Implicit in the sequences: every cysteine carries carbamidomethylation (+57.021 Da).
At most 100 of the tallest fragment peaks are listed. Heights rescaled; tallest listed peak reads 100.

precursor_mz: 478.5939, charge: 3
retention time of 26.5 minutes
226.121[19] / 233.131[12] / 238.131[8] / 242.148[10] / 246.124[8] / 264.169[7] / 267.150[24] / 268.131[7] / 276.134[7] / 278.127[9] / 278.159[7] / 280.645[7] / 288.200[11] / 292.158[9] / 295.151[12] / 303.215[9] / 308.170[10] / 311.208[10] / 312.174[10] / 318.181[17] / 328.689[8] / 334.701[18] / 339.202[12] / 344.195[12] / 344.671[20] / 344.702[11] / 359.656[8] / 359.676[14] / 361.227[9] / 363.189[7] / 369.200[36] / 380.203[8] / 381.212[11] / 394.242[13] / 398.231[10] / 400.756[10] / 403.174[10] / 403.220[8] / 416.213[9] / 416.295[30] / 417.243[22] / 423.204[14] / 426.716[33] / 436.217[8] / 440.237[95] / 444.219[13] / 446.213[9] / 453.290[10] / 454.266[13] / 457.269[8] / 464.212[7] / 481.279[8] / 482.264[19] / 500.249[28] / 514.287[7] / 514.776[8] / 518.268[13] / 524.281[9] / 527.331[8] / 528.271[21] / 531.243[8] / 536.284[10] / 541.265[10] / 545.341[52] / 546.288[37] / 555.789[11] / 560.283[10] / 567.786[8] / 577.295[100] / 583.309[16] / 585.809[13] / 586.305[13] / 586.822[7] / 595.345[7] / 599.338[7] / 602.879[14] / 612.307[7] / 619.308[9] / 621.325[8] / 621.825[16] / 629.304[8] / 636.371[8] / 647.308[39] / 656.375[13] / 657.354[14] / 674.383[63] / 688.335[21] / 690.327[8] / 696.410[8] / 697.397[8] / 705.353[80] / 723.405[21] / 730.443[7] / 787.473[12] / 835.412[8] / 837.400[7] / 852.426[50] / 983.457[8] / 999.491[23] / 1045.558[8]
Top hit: M(+15.99)LKEEIEELRK
Assignment confidence: firm, 99%
Mods: oxidation on M1
Elemental formula: C61H108N16O21S
Calculated monoisotopic mass: 1432.7596 Da
Matched intensity: 24%
Cleavages seen: 7 of 10
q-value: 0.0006
Neutral mass: 1432.760 Da
Residues whose order the peaks leave open: M1-K3, R10-K11
Matched peaks:
303.215  y2
416.295  y3
545.341  y4
674.383  y5
787.473  y6
394.242  y6^2+
1045.558  y8
518.268  b4
647.308  b5
527.331  y4-H2O
264.169  y4-H2O^2+
656.375  y5-H2O
657.354  y5-NH3
328.689  y5-H2O^2+
514.776  y8-NH3^2+
454.266  b4-CH4SO
500.249  b4-H2O
583.309  b5-CH4SO
629.304  b5-H2O
436.217  b7-H2O^2+
233.131  a2
361.227  a3

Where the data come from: Sample from Arabidopsis thaliana. Digestion protease: trypsin. Mass spectrometer: maXis.